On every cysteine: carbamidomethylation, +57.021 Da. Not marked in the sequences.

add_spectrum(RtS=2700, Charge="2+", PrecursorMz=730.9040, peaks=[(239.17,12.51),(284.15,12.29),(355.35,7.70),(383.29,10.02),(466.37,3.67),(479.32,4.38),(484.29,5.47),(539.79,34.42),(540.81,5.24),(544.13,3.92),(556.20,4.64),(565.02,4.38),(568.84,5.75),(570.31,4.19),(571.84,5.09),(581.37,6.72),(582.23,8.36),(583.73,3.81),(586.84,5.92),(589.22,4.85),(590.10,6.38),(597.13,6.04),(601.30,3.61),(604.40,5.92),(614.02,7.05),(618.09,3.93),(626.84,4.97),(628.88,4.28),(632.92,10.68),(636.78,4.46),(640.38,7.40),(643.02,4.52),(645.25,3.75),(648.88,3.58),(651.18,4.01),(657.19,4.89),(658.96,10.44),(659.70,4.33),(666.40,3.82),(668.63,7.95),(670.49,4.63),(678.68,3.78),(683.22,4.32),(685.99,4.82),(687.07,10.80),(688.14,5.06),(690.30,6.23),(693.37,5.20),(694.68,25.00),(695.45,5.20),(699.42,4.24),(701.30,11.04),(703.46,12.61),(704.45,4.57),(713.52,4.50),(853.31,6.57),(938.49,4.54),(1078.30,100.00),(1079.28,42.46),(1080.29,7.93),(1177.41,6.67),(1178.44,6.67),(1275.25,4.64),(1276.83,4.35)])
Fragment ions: 284.15 b3 | 383.29 b4 | 484.29 y4 | 539.79 y10 2+ | 589.22 y11 2+ | 853.31 y8 | 1078.30 y10 | 1079.28 y10 iso1 | 1177.41 y11
Candidate peptides:
* IAVVPQGNVVSSYK 90%
Mods: none; Molecular formula: C66H109N17O20; Calculated monoisotopic mass: 1459.8035 Da; Matched intensity: 40%; Cleavages seen: 4 of 13; Protein: Lipoprotein (PP_0139, Q88RJ0); Residues: 66-79; Residues whose order the peaks leave open: I1-V3, P5-Q6, G7-V10, S11-K14

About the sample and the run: The sample was taken from Pseudomonas putida KT2440. Sample conditions: strain: KT2440; material: PHA granules; medium: M63 nitrogen-limited minimal medium with 15 mM sodium octanoate; time: 24 hours; extract: glycerol gradient granule isolation. Proteins were cut into peptides with trypsin. Instrument: LTQ Orbitrap Velos, CID. Fragments were measured at unit resolution, so match them within 0.5 m/z.